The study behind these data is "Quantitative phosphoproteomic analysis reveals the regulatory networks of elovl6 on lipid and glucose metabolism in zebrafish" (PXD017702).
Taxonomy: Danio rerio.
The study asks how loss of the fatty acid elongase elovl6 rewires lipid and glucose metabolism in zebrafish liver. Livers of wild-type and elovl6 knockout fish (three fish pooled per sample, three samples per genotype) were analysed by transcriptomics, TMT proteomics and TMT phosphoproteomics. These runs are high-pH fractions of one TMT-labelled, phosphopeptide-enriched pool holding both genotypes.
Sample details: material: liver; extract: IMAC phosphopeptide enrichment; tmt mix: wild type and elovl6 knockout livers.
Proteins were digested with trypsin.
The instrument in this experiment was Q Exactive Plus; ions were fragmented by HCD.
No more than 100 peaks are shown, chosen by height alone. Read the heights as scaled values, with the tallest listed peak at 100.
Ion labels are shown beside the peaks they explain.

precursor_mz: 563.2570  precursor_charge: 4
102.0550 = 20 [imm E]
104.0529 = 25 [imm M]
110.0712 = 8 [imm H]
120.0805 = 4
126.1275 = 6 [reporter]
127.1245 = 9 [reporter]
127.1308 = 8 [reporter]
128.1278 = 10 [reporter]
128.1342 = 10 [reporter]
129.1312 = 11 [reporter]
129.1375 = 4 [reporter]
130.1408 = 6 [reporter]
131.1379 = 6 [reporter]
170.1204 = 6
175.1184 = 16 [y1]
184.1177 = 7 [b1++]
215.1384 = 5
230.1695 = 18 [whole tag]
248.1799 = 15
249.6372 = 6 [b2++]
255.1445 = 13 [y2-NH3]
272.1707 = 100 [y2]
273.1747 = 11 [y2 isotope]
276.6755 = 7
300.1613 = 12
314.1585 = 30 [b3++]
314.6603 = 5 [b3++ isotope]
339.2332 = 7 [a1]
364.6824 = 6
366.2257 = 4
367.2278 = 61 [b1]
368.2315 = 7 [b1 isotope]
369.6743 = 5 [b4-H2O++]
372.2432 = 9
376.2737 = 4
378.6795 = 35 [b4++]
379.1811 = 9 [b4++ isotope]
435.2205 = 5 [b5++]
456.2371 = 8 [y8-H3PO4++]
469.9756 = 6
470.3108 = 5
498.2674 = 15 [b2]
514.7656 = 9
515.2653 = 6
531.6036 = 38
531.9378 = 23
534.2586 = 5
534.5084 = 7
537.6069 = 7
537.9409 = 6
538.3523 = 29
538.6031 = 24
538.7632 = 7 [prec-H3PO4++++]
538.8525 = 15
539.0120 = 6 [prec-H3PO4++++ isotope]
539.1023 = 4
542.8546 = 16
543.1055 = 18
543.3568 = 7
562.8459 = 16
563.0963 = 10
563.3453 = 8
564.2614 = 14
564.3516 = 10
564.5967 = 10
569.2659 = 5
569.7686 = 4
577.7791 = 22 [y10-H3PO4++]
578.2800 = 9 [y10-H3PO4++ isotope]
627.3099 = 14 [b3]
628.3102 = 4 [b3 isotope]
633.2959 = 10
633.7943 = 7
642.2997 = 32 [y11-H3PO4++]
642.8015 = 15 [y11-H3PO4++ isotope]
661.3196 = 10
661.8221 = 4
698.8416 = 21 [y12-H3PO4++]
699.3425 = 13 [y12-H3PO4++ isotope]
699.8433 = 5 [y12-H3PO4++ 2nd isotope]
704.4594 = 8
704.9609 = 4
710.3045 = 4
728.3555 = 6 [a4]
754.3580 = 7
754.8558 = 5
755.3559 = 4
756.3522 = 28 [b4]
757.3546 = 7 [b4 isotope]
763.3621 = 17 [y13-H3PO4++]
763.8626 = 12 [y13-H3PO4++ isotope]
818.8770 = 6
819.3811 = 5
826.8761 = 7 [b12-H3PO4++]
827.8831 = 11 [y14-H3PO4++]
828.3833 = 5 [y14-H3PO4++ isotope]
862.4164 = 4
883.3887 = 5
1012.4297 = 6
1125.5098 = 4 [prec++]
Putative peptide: (+229.16)-HMEELEQDREGS(+79.97)VEPR, secure, 99%
Chemical formula: C86[13C]4H146N26[15N]O36PS
Theoretical neutral mass: 2248.9987 Da
Error: +0.1 ppm
Share of listed intensity explained: 61%
Bonds covered: 7 of 15
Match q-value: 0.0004
From protein: Golgin A3 (golga3, A2CEB4)
Position in protein: 378-393
Organism: Danio rerio
Order taken from the database: E6-E14